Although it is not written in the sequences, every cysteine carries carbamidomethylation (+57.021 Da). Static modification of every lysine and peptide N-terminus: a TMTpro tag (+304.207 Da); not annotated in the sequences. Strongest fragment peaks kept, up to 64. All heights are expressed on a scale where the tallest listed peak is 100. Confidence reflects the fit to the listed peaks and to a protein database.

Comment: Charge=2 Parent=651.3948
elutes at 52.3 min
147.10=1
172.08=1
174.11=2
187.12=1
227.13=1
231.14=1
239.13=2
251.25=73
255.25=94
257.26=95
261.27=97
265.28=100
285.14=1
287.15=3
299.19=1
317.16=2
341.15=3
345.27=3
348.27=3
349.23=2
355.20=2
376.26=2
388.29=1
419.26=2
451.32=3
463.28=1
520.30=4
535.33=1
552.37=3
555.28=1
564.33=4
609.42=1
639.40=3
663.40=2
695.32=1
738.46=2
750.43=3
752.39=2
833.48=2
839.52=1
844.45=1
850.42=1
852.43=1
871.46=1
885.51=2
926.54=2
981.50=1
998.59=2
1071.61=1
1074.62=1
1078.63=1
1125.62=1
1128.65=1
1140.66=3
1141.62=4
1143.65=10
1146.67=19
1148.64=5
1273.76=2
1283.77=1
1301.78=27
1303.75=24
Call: ASTVSTK (high)
Mods: only the fixed ones
Explained intensity: 4%
Cleavages seen: 6 of 6
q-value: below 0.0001
Neutral mass: 1300.775 Da
Matched peaks:
* 564.33 = b3
* 552.37 = y2
* 639.40 = y3
* 451.32 = y1
* 750.43 = b5
* 663.40 = b4
* 833.48 = b6-H2O
* 926.54 = y6
* 376.26 = b1
* 738.46 = y4
* 839.52 = y5
* 463.28 = b2

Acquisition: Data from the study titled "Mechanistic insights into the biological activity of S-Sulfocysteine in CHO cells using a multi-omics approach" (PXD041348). Source species: Cricetulus griseus. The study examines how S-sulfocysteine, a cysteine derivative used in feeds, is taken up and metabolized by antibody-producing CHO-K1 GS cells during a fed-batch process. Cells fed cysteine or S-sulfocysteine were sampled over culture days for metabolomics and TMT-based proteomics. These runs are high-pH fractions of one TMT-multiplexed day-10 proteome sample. Sample conditions: run type: fraction series; strain: CHO-K1 GS; material: cells; extract: tryptic peptides, high pH reversed-phase fraction; fraction: fraction 3. The protease here was trypsin. The measurements were made on timsTOF Pro.